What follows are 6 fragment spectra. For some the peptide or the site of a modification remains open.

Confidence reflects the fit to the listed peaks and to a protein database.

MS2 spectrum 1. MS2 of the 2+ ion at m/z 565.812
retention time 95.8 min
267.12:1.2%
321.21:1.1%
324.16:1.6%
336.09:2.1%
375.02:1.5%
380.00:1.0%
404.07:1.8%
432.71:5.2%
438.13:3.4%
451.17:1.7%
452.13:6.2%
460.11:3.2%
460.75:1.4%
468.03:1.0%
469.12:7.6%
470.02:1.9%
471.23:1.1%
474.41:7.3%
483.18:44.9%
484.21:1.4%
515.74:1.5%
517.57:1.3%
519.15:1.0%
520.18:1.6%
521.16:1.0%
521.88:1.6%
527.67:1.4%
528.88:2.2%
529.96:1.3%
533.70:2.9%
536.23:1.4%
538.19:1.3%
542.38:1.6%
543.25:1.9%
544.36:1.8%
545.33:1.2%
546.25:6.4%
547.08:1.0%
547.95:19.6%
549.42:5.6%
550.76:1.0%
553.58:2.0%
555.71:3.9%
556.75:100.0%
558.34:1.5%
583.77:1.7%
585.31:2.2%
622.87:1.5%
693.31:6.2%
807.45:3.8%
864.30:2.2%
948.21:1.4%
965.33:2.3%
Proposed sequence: (tmtpro)-QIFNGTF
Est. probability: 65%
Not ruled out: something unlisted, probability 35%
Ions assigned: 556.75: precursor-H2O++; 546.25: b2; 693.31: b3; 807.45: b4; 438.13: y4; 965.33: b6; 585.31: y5; 864.30: b5; 547.08: b2 isotope

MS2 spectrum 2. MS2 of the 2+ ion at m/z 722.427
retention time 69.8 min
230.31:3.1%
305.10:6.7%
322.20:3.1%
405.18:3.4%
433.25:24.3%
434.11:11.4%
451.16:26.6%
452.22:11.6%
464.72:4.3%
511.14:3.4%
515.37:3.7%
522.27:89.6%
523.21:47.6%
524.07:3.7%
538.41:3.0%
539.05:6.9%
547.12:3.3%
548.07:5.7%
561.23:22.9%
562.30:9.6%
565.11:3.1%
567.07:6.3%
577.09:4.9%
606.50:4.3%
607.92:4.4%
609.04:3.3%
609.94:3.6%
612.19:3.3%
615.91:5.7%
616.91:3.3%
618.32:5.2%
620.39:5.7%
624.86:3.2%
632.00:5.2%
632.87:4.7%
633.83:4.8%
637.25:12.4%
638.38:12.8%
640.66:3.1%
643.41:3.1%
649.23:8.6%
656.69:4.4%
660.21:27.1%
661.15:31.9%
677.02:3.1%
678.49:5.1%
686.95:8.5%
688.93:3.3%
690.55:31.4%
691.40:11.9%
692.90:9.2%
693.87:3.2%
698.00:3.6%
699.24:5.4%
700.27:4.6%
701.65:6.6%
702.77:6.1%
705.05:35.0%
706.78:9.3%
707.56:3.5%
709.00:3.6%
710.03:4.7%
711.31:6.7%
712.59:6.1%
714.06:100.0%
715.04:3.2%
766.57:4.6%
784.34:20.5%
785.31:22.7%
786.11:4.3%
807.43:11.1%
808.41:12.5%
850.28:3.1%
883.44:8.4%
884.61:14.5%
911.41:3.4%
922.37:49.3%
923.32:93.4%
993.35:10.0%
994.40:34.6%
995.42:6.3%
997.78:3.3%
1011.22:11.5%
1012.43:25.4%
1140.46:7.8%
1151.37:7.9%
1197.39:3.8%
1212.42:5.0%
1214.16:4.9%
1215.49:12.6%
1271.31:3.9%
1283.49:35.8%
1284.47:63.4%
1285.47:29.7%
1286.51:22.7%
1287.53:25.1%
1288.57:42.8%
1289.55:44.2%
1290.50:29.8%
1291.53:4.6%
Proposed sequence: (tmtpro)-QQVFDAK(tmtpro)
Est. probability: 99%
Not ruled out: n/a
Elemental formula: C53[13C]14H108N12[15N]4O18
Calculated mass: 1442.8379 Da
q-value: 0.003
Order not fixed by the main ion series: Q1-Q2
Ions assigned: 522.27: y2; 922.37: b5; 660.21: b3; 451.16: y1; 433.25: b1 or y1-H2O; 561.23: b2; 784.34: y4; 637.25: y3; 807.43: b4; 993.35: b6; 562.30: b2 isotope; 883.44: y5; 405.18: a1; 643.41: b3-NH3

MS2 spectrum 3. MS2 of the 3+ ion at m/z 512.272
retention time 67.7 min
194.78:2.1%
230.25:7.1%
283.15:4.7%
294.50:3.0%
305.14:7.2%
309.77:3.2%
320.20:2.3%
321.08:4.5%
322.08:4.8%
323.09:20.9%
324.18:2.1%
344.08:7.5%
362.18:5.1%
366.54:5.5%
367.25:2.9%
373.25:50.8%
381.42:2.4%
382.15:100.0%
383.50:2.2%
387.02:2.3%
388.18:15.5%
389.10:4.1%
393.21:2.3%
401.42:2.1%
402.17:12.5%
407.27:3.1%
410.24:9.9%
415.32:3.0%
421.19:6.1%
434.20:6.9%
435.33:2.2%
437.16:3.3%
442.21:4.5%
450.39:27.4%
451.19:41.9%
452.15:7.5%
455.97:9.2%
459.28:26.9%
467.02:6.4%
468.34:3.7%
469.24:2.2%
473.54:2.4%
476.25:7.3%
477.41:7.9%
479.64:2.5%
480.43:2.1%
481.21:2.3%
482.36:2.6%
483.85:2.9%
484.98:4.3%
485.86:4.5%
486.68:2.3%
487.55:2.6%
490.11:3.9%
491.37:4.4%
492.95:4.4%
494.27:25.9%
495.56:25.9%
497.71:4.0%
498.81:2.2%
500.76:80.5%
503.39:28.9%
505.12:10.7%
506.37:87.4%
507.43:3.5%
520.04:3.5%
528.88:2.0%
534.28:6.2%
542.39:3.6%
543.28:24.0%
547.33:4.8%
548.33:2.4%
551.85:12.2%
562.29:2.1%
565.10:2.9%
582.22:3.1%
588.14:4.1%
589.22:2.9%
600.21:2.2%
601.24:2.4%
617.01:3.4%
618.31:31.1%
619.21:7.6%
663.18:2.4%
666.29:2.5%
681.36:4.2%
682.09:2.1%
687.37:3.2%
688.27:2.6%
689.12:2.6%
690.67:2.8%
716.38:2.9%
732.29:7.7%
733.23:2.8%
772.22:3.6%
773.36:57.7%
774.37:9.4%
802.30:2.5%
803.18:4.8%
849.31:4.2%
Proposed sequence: (tmtpro)-GPGAGSALDDGRR at M+2
Est. probability: 40%
Not ruled out: something unlisted, probability 60%
Ions assigned: 618.31: y5; 503.39: y4; 459.28: b2; 388.18: y3; 402.17: y7++ or b7++; 619.21: y5 isotope; 362.18: b1; 389.10: y3 isotope

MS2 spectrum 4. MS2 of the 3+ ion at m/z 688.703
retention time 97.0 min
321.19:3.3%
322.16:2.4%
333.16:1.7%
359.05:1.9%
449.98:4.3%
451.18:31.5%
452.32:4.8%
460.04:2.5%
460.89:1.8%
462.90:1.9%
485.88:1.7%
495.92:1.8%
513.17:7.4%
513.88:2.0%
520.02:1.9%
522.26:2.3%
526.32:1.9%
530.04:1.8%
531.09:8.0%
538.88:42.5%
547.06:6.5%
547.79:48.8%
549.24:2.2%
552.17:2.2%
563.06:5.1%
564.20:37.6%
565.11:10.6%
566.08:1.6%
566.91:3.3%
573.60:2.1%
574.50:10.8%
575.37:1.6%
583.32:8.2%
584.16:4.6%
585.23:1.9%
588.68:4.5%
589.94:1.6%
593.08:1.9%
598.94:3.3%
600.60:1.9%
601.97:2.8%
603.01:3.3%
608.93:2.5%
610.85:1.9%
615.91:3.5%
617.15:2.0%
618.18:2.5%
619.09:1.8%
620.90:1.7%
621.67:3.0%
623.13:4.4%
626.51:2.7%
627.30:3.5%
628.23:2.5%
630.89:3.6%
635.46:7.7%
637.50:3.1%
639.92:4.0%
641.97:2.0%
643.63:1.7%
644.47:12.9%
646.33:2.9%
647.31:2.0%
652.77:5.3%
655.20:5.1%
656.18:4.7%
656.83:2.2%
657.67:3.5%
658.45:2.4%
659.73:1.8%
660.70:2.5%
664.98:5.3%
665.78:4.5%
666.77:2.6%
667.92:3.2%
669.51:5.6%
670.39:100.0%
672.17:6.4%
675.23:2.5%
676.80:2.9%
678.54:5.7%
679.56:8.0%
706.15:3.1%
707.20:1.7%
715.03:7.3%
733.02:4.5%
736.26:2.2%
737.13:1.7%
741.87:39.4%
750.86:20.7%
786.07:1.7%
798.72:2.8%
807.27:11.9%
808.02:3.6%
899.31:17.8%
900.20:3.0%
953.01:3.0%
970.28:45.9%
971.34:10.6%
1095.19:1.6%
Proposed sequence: (tmtpro)-SC(triox)ENLAPFNTALK(tmtpro)
Est. probability: 85%
Not ruled out: something unlisted, probability 15%
Elemental formula: C77[13C]14H148N18[15N]4O29S
Calculated mass: 2063.0854 Da
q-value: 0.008
Order not fixed by the main ion series: S1-E3, P7-A11
Ions assigned: 547.79: y7++; 970.28: b6; 538.88: y7-H2O++; 741.87: b11-H2O++; 564.20: y2; 451.18: y1; 750.86: b11++; 899.31: b5; 807.27: b12++; 574.50: y8-H2O++; 971.34: b6 isotope; 565.11: y2 isotope; 583.32: y8++; 672.17: b3; 452.32: y1 isotope; 639.92: y9++; 900.20: b5 isotope

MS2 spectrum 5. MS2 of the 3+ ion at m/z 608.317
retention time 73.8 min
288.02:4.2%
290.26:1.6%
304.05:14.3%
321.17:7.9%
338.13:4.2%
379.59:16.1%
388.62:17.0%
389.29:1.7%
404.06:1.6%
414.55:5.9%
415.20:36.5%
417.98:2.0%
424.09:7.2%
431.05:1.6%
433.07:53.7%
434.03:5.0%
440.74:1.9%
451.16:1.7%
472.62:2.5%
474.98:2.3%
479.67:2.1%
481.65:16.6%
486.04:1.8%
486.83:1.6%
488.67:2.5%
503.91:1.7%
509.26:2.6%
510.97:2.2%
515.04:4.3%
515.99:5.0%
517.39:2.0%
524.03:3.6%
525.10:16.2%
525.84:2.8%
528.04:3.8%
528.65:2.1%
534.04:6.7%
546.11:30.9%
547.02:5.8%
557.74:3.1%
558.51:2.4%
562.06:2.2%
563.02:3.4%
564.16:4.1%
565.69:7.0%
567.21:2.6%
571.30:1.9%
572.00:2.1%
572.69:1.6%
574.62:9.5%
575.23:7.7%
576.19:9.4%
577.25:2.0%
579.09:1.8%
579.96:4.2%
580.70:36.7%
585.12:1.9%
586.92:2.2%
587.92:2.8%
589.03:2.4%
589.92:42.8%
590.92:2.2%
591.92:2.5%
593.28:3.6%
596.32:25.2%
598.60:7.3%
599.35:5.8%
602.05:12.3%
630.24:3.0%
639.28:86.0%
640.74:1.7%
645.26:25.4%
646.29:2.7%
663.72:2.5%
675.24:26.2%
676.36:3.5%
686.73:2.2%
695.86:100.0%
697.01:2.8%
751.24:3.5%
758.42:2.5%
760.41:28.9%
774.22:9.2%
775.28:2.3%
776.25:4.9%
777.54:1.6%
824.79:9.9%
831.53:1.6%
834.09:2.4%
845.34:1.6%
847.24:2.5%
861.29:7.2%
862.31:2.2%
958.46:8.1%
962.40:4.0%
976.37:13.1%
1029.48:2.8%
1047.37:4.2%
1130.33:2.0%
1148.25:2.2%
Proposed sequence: (tmtpro)-AEAVTADSEVLEER
Est. probability: 99%
Not ruled out: n/a
Elemental formula: C70[13C]7H128N18[15N]2O30
Calculated mass: 1821.9281 Da
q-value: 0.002
Order not fixed by the main ion series: A1-A3
Ions assigned: 695.86: b11++; 639.28: b10++; 433.07: y3; 589.92: b9++; 580.70: b9-H2O++; 546.11: y4; 760.41: b12++; 675.24: b4; 645.26: y5; 388.62: b5++; 481.65: b7++; 525.10: b8++; 304.05: y2; 976.37: y8; 824.79: b13++; 574.62: y10++; 576.19: b3; 774.22: y6; 861.29: y7; 547.02: y4 isotope; 434.03: y3 isotope; 776.25: b5; 1047.37: y9; 962.40: b7; 676.36: b4 isotope; 646.29: y5 isotope; 488.67: y8++; 775.28: y6 isotope; 862.31: y7 isotope; 577.25: b3 isotope

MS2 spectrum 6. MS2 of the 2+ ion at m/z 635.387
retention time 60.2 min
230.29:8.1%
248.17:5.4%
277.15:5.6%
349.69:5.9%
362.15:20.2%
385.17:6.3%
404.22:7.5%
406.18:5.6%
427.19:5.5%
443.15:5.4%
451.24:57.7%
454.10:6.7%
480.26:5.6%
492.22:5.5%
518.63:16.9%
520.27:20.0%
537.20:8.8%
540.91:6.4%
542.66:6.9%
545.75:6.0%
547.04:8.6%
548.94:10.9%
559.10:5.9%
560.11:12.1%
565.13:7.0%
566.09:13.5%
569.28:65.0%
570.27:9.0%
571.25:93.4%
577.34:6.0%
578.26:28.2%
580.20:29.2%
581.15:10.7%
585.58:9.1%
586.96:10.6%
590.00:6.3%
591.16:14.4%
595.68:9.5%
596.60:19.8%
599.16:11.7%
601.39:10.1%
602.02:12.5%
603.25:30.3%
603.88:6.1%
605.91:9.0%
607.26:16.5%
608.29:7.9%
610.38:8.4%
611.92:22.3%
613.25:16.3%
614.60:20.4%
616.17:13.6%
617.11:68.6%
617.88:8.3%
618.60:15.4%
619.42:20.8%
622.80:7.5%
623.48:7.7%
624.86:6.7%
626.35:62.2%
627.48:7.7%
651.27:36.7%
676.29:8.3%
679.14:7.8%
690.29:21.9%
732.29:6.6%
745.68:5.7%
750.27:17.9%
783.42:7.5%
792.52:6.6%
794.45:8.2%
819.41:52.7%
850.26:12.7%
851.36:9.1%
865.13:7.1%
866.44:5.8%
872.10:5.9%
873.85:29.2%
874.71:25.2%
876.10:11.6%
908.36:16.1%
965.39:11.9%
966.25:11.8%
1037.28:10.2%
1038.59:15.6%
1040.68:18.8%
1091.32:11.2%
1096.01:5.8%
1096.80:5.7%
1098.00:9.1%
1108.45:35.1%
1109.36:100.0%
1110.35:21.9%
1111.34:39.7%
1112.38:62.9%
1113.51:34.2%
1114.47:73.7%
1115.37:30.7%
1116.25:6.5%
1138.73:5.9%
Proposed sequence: (tmtpro)-GGTVAEK(tmtpro)
Est. probability: 99%
Not ruled out: n/a
Elemental formula: C43[13C]14H98N10[15N]4O17
Calculated mass: 1268.7585 Da
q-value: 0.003
Order not fixed by the main ion series: G2-T3
Ions assigned: 626.35: precursor-H2O++; 451.24: y1; 819.41: b6; 651.27: y3; 580.20: y2; 690.29: b5; 619.42: b4; 362.15: b1; 520.27: b3; 750.27: y4; 908.36: y6; 581.15: y2 isotope; 732.29: y4-H2O; 492.22: a3

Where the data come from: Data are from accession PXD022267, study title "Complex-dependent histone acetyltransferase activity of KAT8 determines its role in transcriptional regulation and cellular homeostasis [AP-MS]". The analysed material came from Homo sapiens. Conditions of this sample: strain: THP-1; material: cells, anti-FLAG immunoprecipitate; treatment: anti-FLAG pull-down; mixed bait: parental, FLAG-KANSL2, FLAG-KANSL3, FLAG-KAT8. Digested with trypsin. Note that the data were acquired on Orbitrap Fusion Lumos with CID fragmentation. Fragment m/z values are accurate only to about 0.5.